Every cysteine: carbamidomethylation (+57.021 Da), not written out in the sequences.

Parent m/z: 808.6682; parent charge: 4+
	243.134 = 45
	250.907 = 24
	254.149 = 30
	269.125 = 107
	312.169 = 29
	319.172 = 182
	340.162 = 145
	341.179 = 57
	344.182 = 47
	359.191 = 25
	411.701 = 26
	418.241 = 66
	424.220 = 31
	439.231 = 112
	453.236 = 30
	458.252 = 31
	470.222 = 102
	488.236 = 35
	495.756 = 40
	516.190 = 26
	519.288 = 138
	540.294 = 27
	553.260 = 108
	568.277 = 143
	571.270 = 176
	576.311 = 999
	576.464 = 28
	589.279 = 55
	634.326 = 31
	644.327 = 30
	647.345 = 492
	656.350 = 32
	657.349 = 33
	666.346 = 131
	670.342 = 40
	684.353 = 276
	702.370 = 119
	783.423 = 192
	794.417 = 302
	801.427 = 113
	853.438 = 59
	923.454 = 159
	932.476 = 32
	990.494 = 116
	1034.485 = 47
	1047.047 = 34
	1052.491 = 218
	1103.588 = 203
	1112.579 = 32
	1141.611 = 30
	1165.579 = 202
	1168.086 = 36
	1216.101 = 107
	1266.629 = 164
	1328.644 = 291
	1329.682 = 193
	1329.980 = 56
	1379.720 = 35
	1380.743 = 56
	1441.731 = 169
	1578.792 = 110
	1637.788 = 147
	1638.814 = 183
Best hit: TLESGTIVPGGGAVETALHIYLEEFAGTVGSR - very high, 99%
PTMs: none | Molecular formula: C143H227N37O48 | Calculated mass: 3230.6459 Da | Explained intensity: 69% | Bond coverage: 18 of 31 | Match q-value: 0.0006 | Taxon: Verticillium dahliae | Residues whose order the peaks leave open: T1-E3, S4-G5, P9-E15, T16-L18, G30-R32
Identified fragments:
m/z 243.134: LE internal
m/z 254.149: VPG internal
m/z 269.125: PGGG internal
m/z 319.172: y3
m/z 340.162: PGGGA internal
m/z 344.182: b3
m/z 359.191: SGTI internal
m/z 418.241: y4
m/z 439.231: PGGGAV internal
m/z 470.222: b5-H2O
m/z 488.236: b5
m/z 519.288: y5
m/z 571.270: b6-H2O
m/z 576.311: y6
m/z 589.279: b6
m/z 647.345: y7
m/z 684.353: b7-H2O
m/z 702.370: b7
m/z 783.423: b8-H2O
m/z 794.417: y8
m/z 801.427: b8
m/z 923.454: y9
m/z 932.476: y17²⁺
m/z 1034.485: y10-H2O
m/z 1052.491: y10
m/z 1165.579: y11
m/z 1216.101: y24²⁺
m/z 1328.644: y12
m/z 1441.731: y13
m/z 1578.792: y14

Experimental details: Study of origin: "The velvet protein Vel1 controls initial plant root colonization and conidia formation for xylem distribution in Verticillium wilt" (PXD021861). Material from Verticillium dahliae JR2 was analysed. Sample details: strain: JR2; material: mycelium; medium: potato dextrose medium; time: 72 h growth; extract: GFP-Trap affinity pull-down. Proteolysis: trypsin. The spectra were recorded on Q Exactive HF. The software merged each recognised isotope cluster into one peak at charge 1.